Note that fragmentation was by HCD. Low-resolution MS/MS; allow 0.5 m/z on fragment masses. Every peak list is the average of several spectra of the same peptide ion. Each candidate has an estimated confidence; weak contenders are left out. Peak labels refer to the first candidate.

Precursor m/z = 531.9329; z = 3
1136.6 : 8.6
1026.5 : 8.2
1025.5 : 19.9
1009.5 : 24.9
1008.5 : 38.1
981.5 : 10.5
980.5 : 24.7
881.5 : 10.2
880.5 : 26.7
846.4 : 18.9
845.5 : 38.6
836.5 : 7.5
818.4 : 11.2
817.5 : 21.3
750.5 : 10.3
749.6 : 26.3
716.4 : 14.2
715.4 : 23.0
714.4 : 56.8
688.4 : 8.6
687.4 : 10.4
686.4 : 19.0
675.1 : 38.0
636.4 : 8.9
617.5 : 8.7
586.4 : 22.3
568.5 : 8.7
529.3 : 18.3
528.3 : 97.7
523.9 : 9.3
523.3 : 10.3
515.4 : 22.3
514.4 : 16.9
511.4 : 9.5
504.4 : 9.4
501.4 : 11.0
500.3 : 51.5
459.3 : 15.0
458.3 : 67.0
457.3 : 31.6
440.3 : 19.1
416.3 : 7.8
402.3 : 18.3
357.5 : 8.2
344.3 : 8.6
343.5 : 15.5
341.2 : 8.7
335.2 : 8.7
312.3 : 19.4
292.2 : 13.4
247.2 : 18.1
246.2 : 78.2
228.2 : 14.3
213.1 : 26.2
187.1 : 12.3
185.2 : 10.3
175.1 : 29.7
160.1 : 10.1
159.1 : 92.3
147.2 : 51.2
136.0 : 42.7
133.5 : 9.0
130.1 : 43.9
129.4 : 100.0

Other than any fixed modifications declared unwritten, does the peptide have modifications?
No, there is none to report.

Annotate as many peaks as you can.
130.1 is y1-NH3+, 136.0 is imm Y, 147.2 is y1+, 159.1 is imm W, 246.2 is y2+, 344.3 is y3-NH3+, 440.3 is y4-H2O+ or b4-NH3+, 457.3 is b4+, 458.3 is y4+, 459.3 is y4+ isotope, 500.3 is a5+, 528.3 is b5+, 529.3 is b5+ isotope, 568.5 is y5-H2O+, 586.4 is y5+, 617.5 is b10++ or y10-H2O++, 675.1 is b11++, 714.4 is b6+, 715.4 is b6+ isotope, 749.6 is y6+, 750.5 is y6+ isotope, 845.5 is b7+, 846.4 is b7+ isotope, 880.5 is y7+, 881.5 is y7+ isotope, 1008.5 is b8+, 1009.5 is b8+ isotope, 1136.6 is b9+

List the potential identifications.
REGNAWMYKPDVK (confidence 99%)

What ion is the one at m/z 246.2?
The identity of the m/z 246.2 peak is y2+: the last 2 residues (VK), charge 1+.

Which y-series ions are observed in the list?
y1, y2, y4, y5, y6 and y7.

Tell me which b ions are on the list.
b4, b5, b6, b7, b8, b9 and b11.